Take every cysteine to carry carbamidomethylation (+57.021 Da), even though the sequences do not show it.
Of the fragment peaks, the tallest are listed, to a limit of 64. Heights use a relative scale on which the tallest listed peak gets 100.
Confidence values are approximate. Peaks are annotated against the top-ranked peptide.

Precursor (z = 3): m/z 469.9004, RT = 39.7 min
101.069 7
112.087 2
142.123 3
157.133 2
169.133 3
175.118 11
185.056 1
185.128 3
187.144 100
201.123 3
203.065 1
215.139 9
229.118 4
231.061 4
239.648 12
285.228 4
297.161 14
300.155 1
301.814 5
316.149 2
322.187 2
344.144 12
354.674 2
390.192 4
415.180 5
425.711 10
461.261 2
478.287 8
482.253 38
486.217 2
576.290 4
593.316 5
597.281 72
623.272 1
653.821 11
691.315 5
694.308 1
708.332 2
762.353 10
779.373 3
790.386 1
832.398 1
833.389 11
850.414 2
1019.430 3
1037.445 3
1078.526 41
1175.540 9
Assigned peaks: [(175.118, "y1"), (478.287, "y3"), (239.648, "y3(2+)"), (593.316, "y4"), (297.161, "y4(2+)"), (354.674, "y5(2+)"), (779.373, "y6"), (390.192, "y6(2+)"), (850.414, "y7"), (425.711, "y7(2+)"), (482.253, "y8(2+)"), (1078.526, "y9"), (597.281, "y10(2+)"), (653.821, "y11(2+)"), (215.139, "b2"), (461.261, "y3-17"), (576.290, "y4-17"), (691.315, "y5-17"), (762.353, "y6-17"), (832.398, "y7-18"), (833.389, "y7-17"), (1175.540, "y10-18"), (187.144, "a2"), (157.133, "int(LA-28)"), (185.128, "int(LA)"), (201.123, "int(LD-28)"), (203.065, "int(DD-28)"), (229.118, "int(LD)"), (231.061, "int(DD)"), (300.155, "int(DLA)"), (344.144, "int(LDD)"), (415.180, "int(DDLA)"), (112.087, "immonium R-17")]
Call: TLDDLAADDFRR 99%
Modified residues: none
Molecular formula: C59H94N18O22
Calculated monoisotopic mass: 1406.6790 Da
Precursor error: +0.3 ppm
Share of listed intensity explained: 91%
Backbone bonds with an ion: 10 of 11
Precursor neutral mass: 1406.679 Da
Order taken from the database: F10-R11

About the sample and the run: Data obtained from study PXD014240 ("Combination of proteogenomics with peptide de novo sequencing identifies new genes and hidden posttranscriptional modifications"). Organism(s): Sordaria macrospora. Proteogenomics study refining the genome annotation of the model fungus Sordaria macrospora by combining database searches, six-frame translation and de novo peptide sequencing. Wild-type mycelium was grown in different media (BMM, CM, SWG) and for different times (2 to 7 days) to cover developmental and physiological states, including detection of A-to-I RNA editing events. The protease used was trypsin.